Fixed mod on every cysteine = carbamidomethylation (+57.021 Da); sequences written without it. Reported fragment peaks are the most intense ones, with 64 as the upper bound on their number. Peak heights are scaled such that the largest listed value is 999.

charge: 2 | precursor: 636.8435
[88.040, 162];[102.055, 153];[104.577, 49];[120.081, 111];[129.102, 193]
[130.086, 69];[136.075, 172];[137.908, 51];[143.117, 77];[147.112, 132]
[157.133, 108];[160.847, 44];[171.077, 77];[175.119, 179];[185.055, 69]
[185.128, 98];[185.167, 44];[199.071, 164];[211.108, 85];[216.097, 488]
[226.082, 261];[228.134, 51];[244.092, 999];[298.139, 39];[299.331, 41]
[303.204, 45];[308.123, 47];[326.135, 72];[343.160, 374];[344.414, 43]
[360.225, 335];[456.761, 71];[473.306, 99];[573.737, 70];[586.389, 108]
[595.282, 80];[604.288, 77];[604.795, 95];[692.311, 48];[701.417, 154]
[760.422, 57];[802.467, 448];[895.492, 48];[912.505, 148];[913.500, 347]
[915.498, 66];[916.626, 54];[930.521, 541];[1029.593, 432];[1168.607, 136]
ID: NEVQTDLIGGVK, 99%
Calculated monoisotopic mass: 1271.6721 Da | Share of listed intensity explained: 72% | From protein: ATP synthase subunit delta (atpH, A0ABN3ZEQ1) | Position in protein: 142-153 | Organism: Bacillus atrophaeus | Precursor neutral mass: 1271.672 Da
Interpreted peaks: 88.040 D immonium | 102.055 E immonium | 129.102 y1-H2O | 130.086 y1-NH3 | 147.112 y1 | 216.097 a2 | 226.082 b2-H2O | 228.134 int(VQ) | 244.092 b2 | 303.204 y3 | 326.135 b3-NH3 | 343.160 b3 | 360.225 y4 | 456.761 y9-H2O²⁺ | 473.306 y5 | 586.389 y6 | 701.417 y7 | 802.467 y8 | 912.505 y9-H2O | 913.500 y9-NH3 | 930.521 y9 | 1029.593 y10

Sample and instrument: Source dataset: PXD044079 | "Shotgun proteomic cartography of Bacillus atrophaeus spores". The sample was sourced from Bacillus atrophaeus ATCC 9372. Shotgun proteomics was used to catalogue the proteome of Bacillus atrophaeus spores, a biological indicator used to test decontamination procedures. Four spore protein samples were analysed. Experimental condition: strain: ATCC 9372; material: spores; extract: SDS-PAGE single band, trypsin digest. Proteolytic enzyme: trypsin. The instrument used was Q Exactive HF.